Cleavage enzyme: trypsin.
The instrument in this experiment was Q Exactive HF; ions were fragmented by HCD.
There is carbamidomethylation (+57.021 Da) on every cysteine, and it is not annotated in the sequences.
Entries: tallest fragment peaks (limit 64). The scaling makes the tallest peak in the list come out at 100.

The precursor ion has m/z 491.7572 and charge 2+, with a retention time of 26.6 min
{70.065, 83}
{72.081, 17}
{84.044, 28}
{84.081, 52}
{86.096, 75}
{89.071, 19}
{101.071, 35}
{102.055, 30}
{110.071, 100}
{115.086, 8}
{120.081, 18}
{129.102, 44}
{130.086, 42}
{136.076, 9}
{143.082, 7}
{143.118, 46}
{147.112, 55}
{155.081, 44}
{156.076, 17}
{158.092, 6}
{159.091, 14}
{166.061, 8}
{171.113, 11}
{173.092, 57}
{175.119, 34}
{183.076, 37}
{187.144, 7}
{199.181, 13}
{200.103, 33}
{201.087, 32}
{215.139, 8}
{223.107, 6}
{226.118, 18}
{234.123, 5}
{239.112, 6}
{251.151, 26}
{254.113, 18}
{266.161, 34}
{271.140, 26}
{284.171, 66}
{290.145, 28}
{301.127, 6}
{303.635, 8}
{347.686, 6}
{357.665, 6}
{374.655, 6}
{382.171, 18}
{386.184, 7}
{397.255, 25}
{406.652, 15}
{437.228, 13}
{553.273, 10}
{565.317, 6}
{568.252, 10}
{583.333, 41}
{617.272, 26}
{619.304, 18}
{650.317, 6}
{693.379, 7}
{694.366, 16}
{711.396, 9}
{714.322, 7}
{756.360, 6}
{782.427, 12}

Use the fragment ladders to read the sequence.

For the precursor at m/z 491.7572 in charge state 2+, the neutral mass is 981.500 Da.

y series read C-terminus first; origin at water plus a proton (19.018):
y1 147.112: +128.094 = K
y2 284.171: +137.059 = H
y3 397.255: +113.084 = L/I
y4 583.333: +186.078 = W
y5 711.396: +128.063 = Q
y6 782.427: +71.031 = A
Gap from the last y ion to MH+: 200.08 = a gap, perhaps A + E

What the steps support is [200.08 Da]AQWLHK; they leave the rest open. I and L are not distinguished.

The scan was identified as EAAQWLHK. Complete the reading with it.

200.08: EA, 200.080 by calculation
Whole peptide: calculated 981.503 Da, measured 981.500.

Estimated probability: 99%
Assigned peaks: 84.044 -> immonium E-H2O; 84.081 -> immonium K-NH3; 86.096 -> immonium L/I; 101.071 -> immonium Q; 102.055 -> a1; 110.071 -> immonium H; 115.086 -> int. AA-CO; 129.102 -> y1-H2O; 130.086 -> y1-NH3; 143.082 -> int. AA; 147.112 -> y1; 159.091 -> immonium W; 173.092 -> a2; 183.076 -> b2-H2O; 200.103 -> int. AQ; 201.087 -> b2; 251.151 -> int. LH; 254.113 -> b3-H2O; 266.161 -> y2-H2O; 271.140 -> int. AAQ; 284.171 -> y2; 347.686 -> y5-NH3++; 382.171 -> b4-H2O; 386.184 -> int. AQW; 397.255 -> y3; 437.228 -> int. WLH; 568.252 -> b5-H2O; 583.333 -> y4; 694.366 -> y5-NH3; 711.396 -> y5; 782.427 -> y6